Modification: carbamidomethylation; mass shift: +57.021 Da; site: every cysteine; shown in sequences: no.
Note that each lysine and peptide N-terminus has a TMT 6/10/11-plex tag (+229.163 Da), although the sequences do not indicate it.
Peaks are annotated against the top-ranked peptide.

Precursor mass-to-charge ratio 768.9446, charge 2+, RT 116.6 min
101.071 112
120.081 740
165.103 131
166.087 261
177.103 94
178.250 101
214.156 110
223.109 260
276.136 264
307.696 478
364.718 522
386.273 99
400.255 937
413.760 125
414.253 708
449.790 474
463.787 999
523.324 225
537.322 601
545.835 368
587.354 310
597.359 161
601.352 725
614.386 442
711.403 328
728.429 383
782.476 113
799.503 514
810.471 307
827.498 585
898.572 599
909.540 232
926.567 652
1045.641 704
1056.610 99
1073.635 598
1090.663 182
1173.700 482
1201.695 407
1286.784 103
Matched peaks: 166.087 = y1 +F, 223.109 = y2 +G, 386.273 = b1 +R, 614.386 = b3 +LD, 728.429 = b4 +N, 827.498 = b5 +V, 414.253 = b5++, 926.567 = b6 +V, 463.787 = b6++, 1073.635 = b7 +F, 537.322 = b7++, 1201.695 = b8 +Q, 601.352 = b8++, 597.359 = b3-NH3, 711.403 = b4-NH3, 810.471 = b5-NH3, 909.540 = b6-NH3, 1056.610 = b7-NH3, 799.503 = a5, 898.572 = a6, 1045.641 = a7, 1173.700 = a8, 276.136 = internal FQ, 101.071 = imm Q, 120.081 = imm F
Possible peptides:
#1 RLDNVVFQLGF	0.99
PTMs: only the fixed ones; Molecular formula: C69[13C]4H114N17[15N]O18; Monoisotopic mass: 1535.8663 Da; Precursor error: +5.4 ppm; Explained intensity: 73%; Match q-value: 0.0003; Protein: Small ribosomal subunit protein uS4 (rpsD, B8G1Z3); Position in protein: 100-110; Protein's organism: Desulfitobacterium hafniense; Precursor neutral mass: 1535.875 Da; Termini: one end was not made by the enzyme

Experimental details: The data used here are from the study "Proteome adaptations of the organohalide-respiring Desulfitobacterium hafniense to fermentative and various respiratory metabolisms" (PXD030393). This one is from Desulfitobacterium hafniense DCB-2. Experimental condition: strain: DCB-2; material: cells; extract: OFF-Gel peptide fraction; fraction: 07. The protease here was trypsin. Mass spectrometer Orbitrap Fusion Lumos, fragmentation HCD.